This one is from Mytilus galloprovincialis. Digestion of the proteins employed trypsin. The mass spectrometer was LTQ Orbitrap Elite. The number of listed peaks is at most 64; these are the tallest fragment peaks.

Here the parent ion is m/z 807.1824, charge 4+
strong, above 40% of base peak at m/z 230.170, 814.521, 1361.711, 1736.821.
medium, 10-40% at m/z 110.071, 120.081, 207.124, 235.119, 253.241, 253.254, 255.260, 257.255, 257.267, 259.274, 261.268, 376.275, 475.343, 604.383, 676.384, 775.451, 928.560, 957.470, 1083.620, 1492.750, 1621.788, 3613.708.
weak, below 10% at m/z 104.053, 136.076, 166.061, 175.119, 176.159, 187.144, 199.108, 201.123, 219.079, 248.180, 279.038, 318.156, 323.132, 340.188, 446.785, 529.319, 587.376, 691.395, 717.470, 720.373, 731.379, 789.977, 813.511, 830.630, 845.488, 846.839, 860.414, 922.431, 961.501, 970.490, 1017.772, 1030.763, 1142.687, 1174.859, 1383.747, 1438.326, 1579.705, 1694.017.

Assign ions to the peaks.
y1	376.275
y2	475.343
y3	604.383
y4	717.470
y5	814.521
y6	928.560
y8	1142.687
b5	1083.620
b7	1361.711
b8	1492.750
b9	1621.788
b10	1736.821
int. PH-CO	207.124
int. PH	235.119
int. PLE	340.188
M immonium	104.053
H immonium	110.071
F immonium	120.081
Y immonium	136.076
intact tag	230.170

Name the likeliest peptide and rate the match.
(tmt)-K(tmt)GEFYYDMEDLPHTINPLEVK(tmt)
Estimated probability: 0.99